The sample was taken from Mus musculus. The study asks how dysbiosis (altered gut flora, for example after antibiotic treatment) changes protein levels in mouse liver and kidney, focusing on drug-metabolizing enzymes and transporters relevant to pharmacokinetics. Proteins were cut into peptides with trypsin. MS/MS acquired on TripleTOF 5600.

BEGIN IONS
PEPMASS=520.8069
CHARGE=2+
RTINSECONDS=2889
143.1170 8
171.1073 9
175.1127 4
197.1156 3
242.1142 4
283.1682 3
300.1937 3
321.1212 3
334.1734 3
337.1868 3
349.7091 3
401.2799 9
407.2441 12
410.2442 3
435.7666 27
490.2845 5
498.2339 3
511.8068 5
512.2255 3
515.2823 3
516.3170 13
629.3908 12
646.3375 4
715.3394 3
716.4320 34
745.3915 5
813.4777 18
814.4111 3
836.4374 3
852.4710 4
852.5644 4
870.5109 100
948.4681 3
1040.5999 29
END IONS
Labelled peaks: 401.2799 (y3 +LLR), 516.3170 (y4 +D), 629.3908 (y5 +L), 716.4320 (y6 +S), 813.4777 (y7 +P), 407.2441 (y7^2), 870.5109 (y8 +G), 349.7091 (y6-18^2), 143.1170 (a2), 511.8068 (precursor-18^2), 242.1142 (int(GPS))
What it could be:
* AVGPSLDLLR (99%)
Theoretical neutral mass: 1039.6026 Da
Share of listed intensity explained: 63%
Bond coverage: 6 of 9
Protein match: Protein FAM151A (Fam151a, Q8QZW3)
Location: 153-162
Observed mass: 1039.599 Da
Order not shown by the fragments: A1-V2, L8-R10